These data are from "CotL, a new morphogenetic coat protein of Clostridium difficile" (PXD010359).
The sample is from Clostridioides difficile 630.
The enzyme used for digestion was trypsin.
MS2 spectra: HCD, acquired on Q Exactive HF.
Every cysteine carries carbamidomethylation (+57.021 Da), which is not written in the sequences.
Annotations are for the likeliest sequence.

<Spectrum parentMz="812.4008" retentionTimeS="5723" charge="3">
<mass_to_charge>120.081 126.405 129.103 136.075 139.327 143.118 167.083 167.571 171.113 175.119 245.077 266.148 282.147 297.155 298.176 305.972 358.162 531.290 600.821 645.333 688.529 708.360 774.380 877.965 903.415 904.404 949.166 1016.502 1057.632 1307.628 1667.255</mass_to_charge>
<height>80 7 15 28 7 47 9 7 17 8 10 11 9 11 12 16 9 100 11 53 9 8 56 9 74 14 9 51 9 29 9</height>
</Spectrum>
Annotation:
y1: 175.119
y5: 531.290
y5(2+): 266.148
y6: 645.333
y7: 774.380
y8: 903.415
y9: 1016.502
y12: 1307.628
b2: 171.113
a2: 143.118
int. DE: 245.077
int. DEL: 358.162
imm(F): 120.081
Top candidate: GIVDSVTVDELGSFLEENPSTAR (0.90)
Mods: none
Chemical formula: C104H167N27O40
Calculated mass: 2434.1864 Da
Precursor mass error: -2.4 ppm
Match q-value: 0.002
Protein match: DNA gyrase subunit B (gyrB, Q18C89)
Position in protein: 347-369
Organism: Clostridioides difficile
Neutral mass: 2434.181 Da